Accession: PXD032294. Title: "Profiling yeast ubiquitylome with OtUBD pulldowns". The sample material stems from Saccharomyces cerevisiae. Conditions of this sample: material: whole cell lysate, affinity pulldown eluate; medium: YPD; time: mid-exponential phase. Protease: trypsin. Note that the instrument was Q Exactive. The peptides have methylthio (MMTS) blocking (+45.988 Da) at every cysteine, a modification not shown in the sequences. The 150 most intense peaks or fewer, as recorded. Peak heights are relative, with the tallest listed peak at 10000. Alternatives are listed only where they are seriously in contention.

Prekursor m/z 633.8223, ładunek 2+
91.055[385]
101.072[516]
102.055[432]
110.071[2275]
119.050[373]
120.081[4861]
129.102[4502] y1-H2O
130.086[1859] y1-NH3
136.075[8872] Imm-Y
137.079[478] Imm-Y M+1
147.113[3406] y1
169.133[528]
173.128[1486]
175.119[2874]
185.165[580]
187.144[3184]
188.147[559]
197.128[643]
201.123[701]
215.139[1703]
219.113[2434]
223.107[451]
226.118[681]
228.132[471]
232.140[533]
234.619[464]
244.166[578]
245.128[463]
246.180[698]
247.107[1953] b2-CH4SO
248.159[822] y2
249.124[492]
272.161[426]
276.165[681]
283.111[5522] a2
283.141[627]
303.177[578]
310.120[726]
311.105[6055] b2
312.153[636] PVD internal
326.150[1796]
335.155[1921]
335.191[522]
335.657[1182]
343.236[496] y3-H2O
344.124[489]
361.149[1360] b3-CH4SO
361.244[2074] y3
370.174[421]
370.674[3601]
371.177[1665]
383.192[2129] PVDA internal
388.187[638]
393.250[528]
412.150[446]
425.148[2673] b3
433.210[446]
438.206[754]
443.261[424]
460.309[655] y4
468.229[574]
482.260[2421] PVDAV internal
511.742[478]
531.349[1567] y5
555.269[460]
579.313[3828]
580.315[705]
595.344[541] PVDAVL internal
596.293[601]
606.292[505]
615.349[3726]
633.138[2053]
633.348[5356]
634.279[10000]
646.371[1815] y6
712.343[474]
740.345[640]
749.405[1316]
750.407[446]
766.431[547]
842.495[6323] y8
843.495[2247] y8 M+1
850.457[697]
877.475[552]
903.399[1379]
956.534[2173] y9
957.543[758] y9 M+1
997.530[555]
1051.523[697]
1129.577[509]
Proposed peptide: M[Oxidation]YNPVDAVLTK [confident]
PTMs: oxidation on M1
Elemental formula: C56H91N13O18S
Monoisotopic mass: 1265.6326 Da
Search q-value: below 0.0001
Source protein: Lysophospholipid acyltransferase (ALE1, Q08548)
Measured neutral mass: 1265.630 Da